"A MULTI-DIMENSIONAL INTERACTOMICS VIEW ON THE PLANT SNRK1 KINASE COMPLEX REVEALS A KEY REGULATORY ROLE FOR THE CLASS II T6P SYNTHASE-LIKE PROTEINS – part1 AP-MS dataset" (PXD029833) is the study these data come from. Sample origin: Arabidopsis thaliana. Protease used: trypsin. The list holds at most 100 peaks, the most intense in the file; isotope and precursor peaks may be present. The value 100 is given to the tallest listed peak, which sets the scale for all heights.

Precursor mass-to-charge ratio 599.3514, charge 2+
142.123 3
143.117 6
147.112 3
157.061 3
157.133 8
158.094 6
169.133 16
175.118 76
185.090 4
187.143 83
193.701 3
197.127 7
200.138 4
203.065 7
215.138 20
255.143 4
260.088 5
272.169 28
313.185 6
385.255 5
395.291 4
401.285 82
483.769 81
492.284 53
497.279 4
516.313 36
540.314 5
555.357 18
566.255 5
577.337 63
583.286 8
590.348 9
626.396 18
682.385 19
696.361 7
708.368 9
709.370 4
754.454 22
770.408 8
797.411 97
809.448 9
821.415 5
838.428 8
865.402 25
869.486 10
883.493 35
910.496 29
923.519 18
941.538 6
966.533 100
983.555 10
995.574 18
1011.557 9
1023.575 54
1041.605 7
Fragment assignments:
175.118,y1 +R
401.285,y3 +LL
516.313,y4 +D
983.555,y8
492.284,y8++
215.138,b2 +TL
682.385,b6
797.411,b7 +D
910.496,b8 +L
1023.575,b9 +L
158.094,y1-NH3
770.408,y6-NH3
869.486,y7-NH3
966.533,y8-NH3
483.769,y8-NH3++
540.314,y9-NH3++
197.127,b2-H2O
187.143,a2
590.348,prec-H2O++
696.361,internal-PVRDDL
Peptide call: TLPVRDDLLR - secure, 98%
Mods: none | Mass error: +0.4 ppm | Explained intensity: 66% | Bonds covered: 5 of 9
Probable second peptide in the scan: ALQEQAGLIPR [z=2] - y2 272.169, b3 313.185, y3 385.255, y5 555.357, y6 626.396, y7 754.454, y8 883.493, y9 1011.557